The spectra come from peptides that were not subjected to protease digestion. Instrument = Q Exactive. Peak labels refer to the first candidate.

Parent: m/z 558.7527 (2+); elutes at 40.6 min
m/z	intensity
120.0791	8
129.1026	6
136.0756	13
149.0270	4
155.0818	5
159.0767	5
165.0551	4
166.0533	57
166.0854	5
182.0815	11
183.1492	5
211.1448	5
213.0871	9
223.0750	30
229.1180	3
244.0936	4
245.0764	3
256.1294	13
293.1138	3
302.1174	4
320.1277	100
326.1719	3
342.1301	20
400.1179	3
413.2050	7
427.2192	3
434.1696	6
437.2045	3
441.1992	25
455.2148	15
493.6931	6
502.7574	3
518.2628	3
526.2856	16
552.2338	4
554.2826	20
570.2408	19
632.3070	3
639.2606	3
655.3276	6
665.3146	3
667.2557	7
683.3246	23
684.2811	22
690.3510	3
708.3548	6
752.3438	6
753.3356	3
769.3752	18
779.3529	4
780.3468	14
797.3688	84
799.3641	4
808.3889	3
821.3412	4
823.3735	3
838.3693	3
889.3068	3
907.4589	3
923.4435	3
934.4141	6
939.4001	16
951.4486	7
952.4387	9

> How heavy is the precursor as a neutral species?
That works out to 1115.491 Da: (m/z − 1.00728) × 2.

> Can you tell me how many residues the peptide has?
The peptide has 10 residues.

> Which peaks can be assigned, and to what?
m/z 155.08: internal PG
m/z 159.08: y2-CH4SO+
m/z 166.05: y1+
m/z 183.15: a2+
m/z 211.14: b2+
m/z 213.09: internal PD
m/z 223.08: y2+
m/z 229.12: internal EV
m/z 244.09: internal EN
m/z 245.08: internal DE
m/z 256.13: y3-CH4SO+
m/z 302.12: y3-H2O+
m/z 320.13: y3+
m/z 326.17: b3+
m/z 342.13: internal PDE
m/z 427.22: a4+
m/z 434.17: y4+
m/z 437.20: b4-H2O+
m/z 441.20: internal PDEV
m/z 455.21: b4+
m/z 526.29: a5+
m/z 554.28: b5+
m/z 570.24: internal PDEVE
m/z 655.33: a6+
m/z 665.31: b6-H2O+
m/z 683.32: b6+
m/z 684.28: internal PDEVEN
m/z 769.38: a7+
m/z 779.35: b7-H2O+
m/z 780.35: b7-NH3+
m/z 797.37: b7+
m/z 923.44: a9+
m/z 934.41: b9-NH3+
m/z 939.40: y9-CH4SO+
m/z 951.45: b9+

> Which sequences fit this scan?
LPDEVENPGM(ox) (0.99)

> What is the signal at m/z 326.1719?
The peak at m/z 326.1719 belongs to b3+, i.e. the first 3 residues (LPD), charge 1+.